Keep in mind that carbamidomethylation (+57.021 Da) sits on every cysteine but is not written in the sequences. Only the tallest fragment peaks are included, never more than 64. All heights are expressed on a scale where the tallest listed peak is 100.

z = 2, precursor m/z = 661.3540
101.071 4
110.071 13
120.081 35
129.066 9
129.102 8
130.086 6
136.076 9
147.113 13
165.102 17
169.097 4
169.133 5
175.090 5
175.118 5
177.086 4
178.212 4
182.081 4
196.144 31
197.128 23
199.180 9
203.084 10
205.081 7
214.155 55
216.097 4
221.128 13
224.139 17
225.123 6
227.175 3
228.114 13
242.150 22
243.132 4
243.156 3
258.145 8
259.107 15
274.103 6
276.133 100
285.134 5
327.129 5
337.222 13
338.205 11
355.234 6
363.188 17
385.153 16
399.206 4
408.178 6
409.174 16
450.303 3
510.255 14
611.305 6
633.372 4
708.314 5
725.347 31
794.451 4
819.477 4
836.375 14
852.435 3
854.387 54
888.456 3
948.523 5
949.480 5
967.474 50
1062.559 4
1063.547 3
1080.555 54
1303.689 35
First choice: QILLENTFSEK (firm, 99%)
Modified residues: none | Bonds covered: 8 of 10
Marked peaks: a1 101.071, immonium F 120.081, y1-H2O 129.102, y1-NH3 130.086, y1 147.113, IL-CO internal 199.180, a2 214.155, NT internal 216.097, b2-H2O 224.139, b2-NH3 225.123, IL internal 227.175, b2 242.150, LE internal 243.132, y2-H2O 258.145, b3-H2O 337.222, b3-NH3 338.205, b3 355.234, y3 363.188, b4-H2O 450.303, y4 510.255, y5 611.305, y6-NH3 708.314, y6 725.347, y7-H2O 836.375, y7 854.387, y8 967.474, y9 1080.555

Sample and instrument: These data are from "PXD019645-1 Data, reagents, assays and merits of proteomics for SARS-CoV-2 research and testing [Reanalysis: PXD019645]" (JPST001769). The digestion used trypsin. The data come from Orbitrap Fusion Lumos.